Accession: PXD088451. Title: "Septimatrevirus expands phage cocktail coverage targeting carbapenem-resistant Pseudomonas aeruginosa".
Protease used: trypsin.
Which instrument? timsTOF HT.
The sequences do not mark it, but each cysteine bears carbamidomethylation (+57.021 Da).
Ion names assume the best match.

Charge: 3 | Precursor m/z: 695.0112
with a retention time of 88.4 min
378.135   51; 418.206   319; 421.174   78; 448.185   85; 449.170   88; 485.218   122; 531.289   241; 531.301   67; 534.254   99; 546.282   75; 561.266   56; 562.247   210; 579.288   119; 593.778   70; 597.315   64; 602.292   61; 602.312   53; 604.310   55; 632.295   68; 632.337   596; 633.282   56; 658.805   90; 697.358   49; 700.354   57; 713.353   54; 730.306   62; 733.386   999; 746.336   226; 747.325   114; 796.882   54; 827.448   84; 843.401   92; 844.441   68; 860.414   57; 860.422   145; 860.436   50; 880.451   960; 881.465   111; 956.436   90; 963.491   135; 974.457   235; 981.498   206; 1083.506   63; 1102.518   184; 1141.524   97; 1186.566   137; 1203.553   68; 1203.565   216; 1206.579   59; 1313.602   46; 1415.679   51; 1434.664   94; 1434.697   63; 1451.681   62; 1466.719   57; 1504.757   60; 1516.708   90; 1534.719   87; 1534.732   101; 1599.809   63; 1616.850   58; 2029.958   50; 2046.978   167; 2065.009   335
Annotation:
mz,ion
418.21,y3 +ENR
531.29,y4 +L
632.34,y5 +T
733.39,y6 +T
880.45,y7 +F
981.50,y8 +T
378.14,b3 +FN(deam)D
449.17,b4 +A
562.25,b5 +L
633.28,b6 +A
747.33,b7 +N
860.41,b8 +L
974.46,b9 +N
1102.52,b10 +Q
1203.57,b11 +T
1451.68,b13 +FT
963.49,y8-H2O
546.28,y9-H2O 2+
1206.58,y10-NH3
1504.76,y13-NH3
1616.85,y14-H2O
844.44,y15-H2O 2+
730.31,b7-NH3
956.44,b9-H2O
1434.66,b13-NH3
1534.72,b14-H2O
421.17,a4
534.25,a5
Call: FN(deam)DALANLNQTFTTLENR
Confidence: 0.90
Mods: deamidation on N2
Formula: C90H139N25O32
Calculated mass: 2082.0018 Da
Backbone bonds with an ion: 13 of 17
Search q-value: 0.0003
Protein match: Internal (Core) protein (A0A6M4B765)
Protein positions: 249-266